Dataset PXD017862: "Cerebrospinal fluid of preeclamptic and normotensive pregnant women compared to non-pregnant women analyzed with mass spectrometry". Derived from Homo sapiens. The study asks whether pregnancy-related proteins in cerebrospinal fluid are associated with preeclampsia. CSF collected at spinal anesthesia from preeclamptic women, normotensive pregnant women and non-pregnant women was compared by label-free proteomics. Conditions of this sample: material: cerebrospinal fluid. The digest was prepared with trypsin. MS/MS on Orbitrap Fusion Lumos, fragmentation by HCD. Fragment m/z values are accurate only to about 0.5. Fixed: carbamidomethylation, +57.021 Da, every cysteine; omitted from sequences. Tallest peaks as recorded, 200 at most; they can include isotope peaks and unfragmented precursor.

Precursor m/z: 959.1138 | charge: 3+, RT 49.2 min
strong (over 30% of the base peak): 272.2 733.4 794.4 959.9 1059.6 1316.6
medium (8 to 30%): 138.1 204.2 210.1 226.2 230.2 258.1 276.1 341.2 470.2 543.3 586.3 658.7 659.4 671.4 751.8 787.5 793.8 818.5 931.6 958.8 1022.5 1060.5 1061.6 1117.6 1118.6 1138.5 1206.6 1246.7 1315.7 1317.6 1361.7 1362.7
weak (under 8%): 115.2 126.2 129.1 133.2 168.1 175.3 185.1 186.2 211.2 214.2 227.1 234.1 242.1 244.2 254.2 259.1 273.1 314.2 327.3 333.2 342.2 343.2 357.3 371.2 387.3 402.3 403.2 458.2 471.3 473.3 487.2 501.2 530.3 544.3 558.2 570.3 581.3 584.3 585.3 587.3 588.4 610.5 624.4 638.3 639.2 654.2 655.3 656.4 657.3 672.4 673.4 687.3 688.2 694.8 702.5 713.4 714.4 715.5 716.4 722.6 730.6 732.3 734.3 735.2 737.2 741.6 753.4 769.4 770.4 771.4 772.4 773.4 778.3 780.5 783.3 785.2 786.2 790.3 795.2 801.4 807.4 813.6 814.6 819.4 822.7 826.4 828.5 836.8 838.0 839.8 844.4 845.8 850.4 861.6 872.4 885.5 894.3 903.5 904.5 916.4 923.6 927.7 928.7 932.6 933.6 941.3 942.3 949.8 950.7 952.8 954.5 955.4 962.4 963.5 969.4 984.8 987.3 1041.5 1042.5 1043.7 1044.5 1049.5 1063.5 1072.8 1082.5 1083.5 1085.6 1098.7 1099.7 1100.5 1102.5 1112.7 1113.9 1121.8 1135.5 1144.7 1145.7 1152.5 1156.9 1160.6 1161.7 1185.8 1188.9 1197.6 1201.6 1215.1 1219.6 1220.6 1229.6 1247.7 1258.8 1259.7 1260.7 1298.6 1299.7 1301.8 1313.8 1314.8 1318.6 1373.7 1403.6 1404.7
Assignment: DCGSVDGVIKEVNVSPCPTQPCQ[+0.9840]LSK (80%)
Assigned peaks: y2 at 234.1 | y6 at 733.4 | y9 at 1059.6 | y11 at 1316.6 | y12 at 1403.6 | y13²⁺ at 751.8 | b2 at 276.1 | b3 at 333.2 | b8 at 790.3 | b9 at 903.5 | b11 at 1160.6 | b12 at 1259.7 | b13 at 1373.7 | b2-H2O at 258.1 | y17³⁺ or y11²⁺ at 658.7 | y6+i at 734.3 | b9+i at 904.5 | b11+i at 1161.7 | b12+i at 1260.7 | y11+i at 1317.6 | y12+i at 1404.7